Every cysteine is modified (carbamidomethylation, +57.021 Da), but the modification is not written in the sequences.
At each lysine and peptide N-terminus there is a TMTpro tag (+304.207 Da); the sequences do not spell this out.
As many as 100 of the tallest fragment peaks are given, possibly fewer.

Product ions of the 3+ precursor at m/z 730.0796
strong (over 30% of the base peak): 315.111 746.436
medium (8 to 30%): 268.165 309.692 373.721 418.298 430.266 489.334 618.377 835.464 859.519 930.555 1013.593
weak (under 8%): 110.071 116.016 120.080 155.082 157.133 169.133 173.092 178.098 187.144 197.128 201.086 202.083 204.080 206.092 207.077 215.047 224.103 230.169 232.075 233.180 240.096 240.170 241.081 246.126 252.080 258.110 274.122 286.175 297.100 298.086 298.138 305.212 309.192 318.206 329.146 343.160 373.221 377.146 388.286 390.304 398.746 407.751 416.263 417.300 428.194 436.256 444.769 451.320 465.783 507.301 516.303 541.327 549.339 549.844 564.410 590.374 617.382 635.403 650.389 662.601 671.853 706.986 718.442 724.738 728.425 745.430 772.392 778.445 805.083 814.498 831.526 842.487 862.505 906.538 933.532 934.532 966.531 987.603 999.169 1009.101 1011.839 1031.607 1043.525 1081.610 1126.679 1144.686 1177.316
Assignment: MLTQGVFDNLSNLK
Confidence in the match: 0.90
PTMs: only the fixed ones; Formula: C85[13C]14H164N20[15N]4O28S; Mass error: -2.2 ppm; Bond coverage: 9 of 13; Precursor neutral mass: 2187.217 Da; Order not fixed by the main ion series: D8-N12
What each peak is: {"120.080": "F immonium", "305.212": "cleaved tag", "436.256": "b1", "451.320": "y1", "549.339": "b2", "564.410": "y2", "650.389": "b3", "778.445": "b4", "835.464": "b5", "906.538": "a6", "934.532": "b6", "1081.610": "b7"}

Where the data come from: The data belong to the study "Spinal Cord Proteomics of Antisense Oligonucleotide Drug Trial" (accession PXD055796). Sample from Homo sapiens. Recorded for this sample: run type: fraction series; material: spinal cord tissue; extract: high-pH reversed-phase peptide fraction; fraction: 28. The proteins underwent trypsin digestion. Instrument and fragmentation method: Orbitrap Astral, HCD.